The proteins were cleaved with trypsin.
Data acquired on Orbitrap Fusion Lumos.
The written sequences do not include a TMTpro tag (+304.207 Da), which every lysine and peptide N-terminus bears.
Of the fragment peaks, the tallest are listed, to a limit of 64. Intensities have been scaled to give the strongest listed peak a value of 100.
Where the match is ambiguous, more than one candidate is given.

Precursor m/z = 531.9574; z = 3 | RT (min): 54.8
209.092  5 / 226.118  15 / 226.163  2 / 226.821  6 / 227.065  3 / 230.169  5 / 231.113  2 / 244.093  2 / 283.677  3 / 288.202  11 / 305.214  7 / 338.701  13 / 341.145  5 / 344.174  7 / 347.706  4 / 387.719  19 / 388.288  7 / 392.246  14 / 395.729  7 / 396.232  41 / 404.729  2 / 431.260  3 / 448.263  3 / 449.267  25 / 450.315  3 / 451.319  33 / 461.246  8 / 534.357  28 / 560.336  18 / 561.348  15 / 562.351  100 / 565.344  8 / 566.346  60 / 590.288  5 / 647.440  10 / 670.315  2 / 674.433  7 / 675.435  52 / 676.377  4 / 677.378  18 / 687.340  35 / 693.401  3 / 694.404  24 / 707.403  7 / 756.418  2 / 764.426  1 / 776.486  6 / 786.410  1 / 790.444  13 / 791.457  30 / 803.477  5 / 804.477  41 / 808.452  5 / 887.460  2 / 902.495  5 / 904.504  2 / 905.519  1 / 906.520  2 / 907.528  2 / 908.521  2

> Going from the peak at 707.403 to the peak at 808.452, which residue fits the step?
Measured gap 101.049 versus residue mass 101.048: a match to threonine (T).

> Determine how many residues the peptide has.
Residue count: 12.

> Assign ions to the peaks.
y6 at 687.340; b3 at 560.336; b1 at 392.246; b5-H2O at 790.444; y4 at 461.246; b4 at 707.403; tag ion at 305.214; y6++ at 344.174; b5 at 808.452; y5 at 590.288; y6-NH3 at 670.315; b6 at 907.528; y8 at 887.460; y7 at 786.410

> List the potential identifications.
SPAFTVPESAQR
Reliability: very high
Another precursor seems to contribute: SGLIEPQDK [z=3] - b2 at 449.267; y1 at 451.319; b3 at 562.351; y2 at 566.346; b4 at 675.435; y3 at 694.404; y4 at 791.457; b5 at 804.477